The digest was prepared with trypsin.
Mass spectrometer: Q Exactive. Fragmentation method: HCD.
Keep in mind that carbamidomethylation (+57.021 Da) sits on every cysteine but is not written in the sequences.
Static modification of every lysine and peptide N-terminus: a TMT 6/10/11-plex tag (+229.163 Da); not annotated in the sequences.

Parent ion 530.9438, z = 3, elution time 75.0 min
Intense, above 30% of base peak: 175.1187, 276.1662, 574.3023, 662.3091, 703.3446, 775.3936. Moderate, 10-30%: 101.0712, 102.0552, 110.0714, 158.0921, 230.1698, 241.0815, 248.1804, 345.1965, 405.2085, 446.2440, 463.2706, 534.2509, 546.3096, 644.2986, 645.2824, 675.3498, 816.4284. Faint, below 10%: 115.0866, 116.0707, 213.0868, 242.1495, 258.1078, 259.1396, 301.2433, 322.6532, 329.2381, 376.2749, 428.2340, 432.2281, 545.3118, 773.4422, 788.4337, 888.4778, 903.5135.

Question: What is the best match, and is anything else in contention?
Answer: DTQELLQEETR, firm

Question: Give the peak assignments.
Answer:
Imm-Q	101.0712
Imm-E	102.0552
y1-NH3	158.0921
y1	175.1187
cleaved tag	230.1698
internal LQ	242.1495
internal QE	258.1078
y2-NH3	259.1396
y2	276.1662
y5-H2O++	322.6532
b1	345.1965
y3	405.2085
b2-H2O	428.2340
b2	446.2440
y4	534.2509
a3	546.3096
b3	574.3023
y5-H2O	644.2986
y5-NH3	645.2824
y5	662.3091
a4	675.3498
b4	703.3446
y6	775.3936
a5	788.4337
b5	816.4284
y7	888.4778

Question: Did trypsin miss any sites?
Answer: None.

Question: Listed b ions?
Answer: b1, b2, b3, b4 and b5.